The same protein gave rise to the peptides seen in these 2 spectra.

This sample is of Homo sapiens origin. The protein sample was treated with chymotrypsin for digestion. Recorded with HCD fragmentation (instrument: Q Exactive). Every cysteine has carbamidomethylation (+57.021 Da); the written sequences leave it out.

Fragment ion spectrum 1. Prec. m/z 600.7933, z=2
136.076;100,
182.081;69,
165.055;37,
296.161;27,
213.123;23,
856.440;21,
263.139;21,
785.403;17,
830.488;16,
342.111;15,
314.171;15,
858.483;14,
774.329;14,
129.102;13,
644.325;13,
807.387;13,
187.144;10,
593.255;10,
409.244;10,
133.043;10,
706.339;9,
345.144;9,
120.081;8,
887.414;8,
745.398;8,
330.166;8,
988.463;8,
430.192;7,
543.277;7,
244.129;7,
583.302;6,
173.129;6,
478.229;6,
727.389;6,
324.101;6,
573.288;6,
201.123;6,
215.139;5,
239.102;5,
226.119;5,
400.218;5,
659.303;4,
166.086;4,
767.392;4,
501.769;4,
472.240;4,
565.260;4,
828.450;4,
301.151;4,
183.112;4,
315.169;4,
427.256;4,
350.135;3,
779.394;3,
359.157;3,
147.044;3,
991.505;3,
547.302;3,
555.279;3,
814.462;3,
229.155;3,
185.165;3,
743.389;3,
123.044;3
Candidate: (ac)-AVTLDKDAYY
Posterior probability: 99%
Close rivals: nothing close
Identified fragments: y1+ = 182.08, y2+ = 345.14, y5+ = 659.30, y6+ = 774.33, y7+ = 887.41, y8+ = 988.46, b2+ = 213.12, b3+ = 314.17, b4+ = 427.26, b7+ = 785.40, b8+ = 856.44, b3-H2O+ = 296.16, b4-H2O+ = 409.24, b7-H2O+ = 767.39, a8+ = 828.45, int VT-CO = 173.13, int VT-H2O = 183.11, int TL-CO = 187.14, int VT = 201.12, int TL = 215.14, int DK = 244.13, int KDA = 315.17, int TLD = 330.17, int DAY = 350.14, int DKD = 359.16, int DKDA = 430.19, int LDKD = 472.24, int KDAY = 478.23, imm. Y = 136.08

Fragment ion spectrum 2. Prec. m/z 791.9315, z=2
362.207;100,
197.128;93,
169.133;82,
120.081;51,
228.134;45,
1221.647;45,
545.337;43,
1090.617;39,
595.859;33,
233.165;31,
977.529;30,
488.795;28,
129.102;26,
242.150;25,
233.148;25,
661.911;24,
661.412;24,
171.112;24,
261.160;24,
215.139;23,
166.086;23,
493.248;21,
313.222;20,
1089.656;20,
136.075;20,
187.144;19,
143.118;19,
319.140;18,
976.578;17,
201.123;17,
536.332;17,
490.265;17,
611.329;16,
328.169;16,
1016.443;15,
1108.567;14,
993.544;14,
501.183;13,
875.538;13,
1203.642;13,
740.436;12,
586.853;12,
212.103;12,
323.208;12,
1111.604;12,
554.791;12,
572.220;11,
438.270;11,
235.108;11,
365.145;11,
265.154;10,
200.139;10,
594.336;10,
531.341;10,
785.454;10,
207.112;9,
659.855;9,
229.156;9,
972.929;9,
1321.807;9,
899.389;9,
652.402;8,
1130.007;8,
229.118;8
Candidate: IDKKYETVIMPVF
Posterior probability: 99%
Close rivals: nothing close
Identified fragments: y1+ = 166.09, y2+ = 265.15, y3+ = 362.21, y4+ = 493.25, b2+ = 229.12, b8+ = 977.53, b9+ = 1090.62, b10+ = 1221.65, b10++ = 611.33, b11++ = 659.86, b10-H2O+ = 1203.64, a2+ = 201.12, int MPV = 328.17, imm. F = 120.08, imm. Y = 136.08

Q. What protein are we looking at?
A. FACT complex subunit SPT16 (SUPT16H, Q9Y5B9).

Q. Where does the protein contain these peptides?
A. AVTLDKDAYY (2-11), IDKKYETVIMPVF (531-543).

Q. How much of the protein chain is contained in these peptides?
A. 23/1047 residues (2%).